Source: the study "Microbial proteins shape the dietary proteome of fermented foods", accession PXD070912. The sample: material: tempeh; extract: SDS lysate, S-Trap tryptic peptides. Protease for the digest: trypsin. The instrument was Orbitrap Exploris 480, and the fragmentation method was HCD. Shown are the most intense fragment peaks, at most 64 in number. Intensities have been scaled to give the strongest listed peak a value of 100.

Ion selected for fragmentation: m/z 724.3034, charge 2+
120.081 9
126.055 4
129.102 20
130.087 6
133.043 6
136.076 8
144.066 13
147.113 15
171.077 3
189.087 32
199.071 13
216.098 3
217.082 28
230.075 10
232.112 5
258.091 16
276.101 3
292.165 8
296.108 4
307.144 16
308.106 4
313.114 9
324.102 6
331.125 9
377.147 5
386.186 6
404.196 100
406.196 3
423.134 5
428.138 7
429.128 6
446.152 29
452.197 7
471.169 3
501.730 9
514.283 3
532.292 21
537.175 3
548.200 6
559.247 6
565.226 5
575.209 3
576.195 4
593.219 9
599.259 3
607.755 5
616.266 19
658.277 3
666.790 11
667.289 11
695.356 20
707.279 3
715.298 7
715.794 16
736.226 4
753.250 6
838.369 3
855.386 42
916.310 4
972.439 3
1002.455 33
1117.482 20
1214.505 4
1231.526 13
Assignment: DTNDFC[Carbamidomethyl]YKPC[Carbamidomethyl]K
Reliability: 99%
PTMs: carbamidomethylation on C6 and carbamidomethylation on C10 | Chemical formula: C61H90N16O21S2 | Calculated mass: 1446.5908 Da | Mass error: +1.0 ppm | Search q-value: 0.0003 | Order not fixed by the main ion series: none
Labelled peaks:
404.196	y_3
855.386	y_6
1002.455	y_7
189.087	a_2
446.152	b_4
217.082	b_2
532.292	y_4
129.102	y_1-H2O
1117.482	y_8
695.356	y_5
616.266	y_9^2
715.794	precursor-NH3^2
307.144	y_2
258.091	int(PC[Carbamidomethyl])
147.113	y_1
199.071	b_2-H2O
1231.526	y_9
667.289	y_10^2+i
666.790	y_10^2
593.219	b_5
313.114	b_3-H2O
120.081	imm F
331.125	b_3
501.730	y_7^2
292.165	int(YK)
136.076	imm Y
452.197	int(C[Carbamidomethyl]YK)
428.138	b_4-H2O
715.298	precursor-H2O^2
559.247	y_8^2
130.087	y_1-NH3
324.102	int(C[Carbamidomethyl]Y)
133.043	imm C(cam)
753.250	b_6
429.128	b_4-NH3
386.186	y_3-H2O
565.226	a_5
377.147	int(NDF)
607.755	y_9-NH3^2
423.134	int(DFC[Carbamidomethyl])
576.195	b_5-NH3
736.226	b_6-NH3
1214.505	y_9-NH3
308.106	int(FC[Carbamidomethyl])
916.310	b_7
296.108	int(C[Carbamidomethyl]Y-CO)
216.098	int(TN)
575.209	b_5-H2O
471.169	int(FC[Carbamidomethyl]Y)
658.277	y_10-NH3^2
514.283	y_4-H2O
537.175	int(NDFC[Carbamidomethyl])